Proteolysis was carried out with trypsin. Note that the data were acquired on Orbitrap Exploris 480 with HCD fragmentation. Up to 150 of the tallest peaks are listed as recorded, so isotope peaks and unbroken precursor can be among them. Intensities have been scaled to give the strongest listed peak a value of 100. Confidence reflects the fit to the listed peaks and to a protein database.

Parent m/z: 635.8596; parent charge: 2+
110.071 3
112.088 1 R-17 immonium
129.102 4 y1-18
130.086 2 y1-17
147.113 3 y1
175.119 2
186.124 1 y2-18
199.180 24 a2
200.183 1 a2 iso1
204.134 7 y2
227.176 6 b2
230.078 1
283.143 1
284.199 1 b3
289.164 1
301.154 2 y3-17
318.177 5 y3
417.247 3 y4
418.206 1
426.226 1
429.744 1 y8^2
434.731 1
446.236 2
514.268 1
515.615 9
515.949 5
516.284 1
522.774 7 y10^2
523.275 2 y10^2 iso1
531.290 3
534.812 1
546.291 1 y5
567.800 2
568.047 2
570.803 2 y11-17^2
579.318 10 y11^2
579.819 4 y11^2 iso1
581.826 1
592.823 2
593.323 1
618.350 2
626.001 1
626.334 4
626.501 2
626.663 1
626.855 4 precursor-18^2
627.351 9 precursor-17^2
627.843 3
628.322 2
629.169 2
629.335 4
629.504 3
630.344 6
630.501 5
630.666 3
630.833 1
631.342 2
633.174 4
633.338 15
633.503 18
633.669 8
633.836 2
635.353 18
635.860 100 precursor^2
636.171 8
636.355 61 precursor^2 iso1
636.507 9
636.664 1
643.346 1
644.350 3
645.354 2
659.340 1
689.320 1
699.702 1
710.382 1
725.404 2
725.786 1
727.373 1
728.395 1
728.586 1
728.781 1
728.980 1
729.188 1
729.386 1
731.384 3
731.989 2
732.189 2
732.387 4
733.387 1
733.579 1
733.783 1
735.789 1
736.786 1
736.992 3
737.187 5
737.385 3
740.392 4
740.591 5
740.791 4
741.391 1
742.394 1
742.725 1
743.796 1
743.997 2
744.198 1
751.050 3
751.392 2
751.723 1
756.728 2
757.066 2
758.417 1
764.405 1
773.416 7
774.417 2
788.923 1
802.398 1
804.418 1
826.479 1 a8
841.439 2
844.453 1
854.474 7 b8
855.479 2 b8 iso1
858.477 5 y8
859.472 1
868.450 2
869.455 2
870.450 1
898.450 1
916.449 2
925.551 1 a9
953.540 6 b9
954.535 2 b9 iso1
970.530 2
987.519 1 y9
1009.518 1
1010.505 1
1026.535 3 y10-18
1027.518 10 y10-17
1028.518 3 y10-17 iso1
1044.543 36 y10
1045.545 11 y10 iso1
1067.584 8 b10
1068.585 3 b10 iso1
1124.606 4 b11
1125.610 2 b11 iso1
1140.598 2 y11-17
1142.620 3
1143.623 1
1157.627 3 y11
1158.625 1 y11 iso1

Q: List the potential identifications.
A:
  LIGEGRVEVNGK	99%
Likely also present: SAAHHQGLSEQQVLENR (3+, m/z 635.32): y1 (175.119) | y2 (289.164) | y3 (418.206) | y4 (531.290) | y6 (758.417) | b8 (802.398)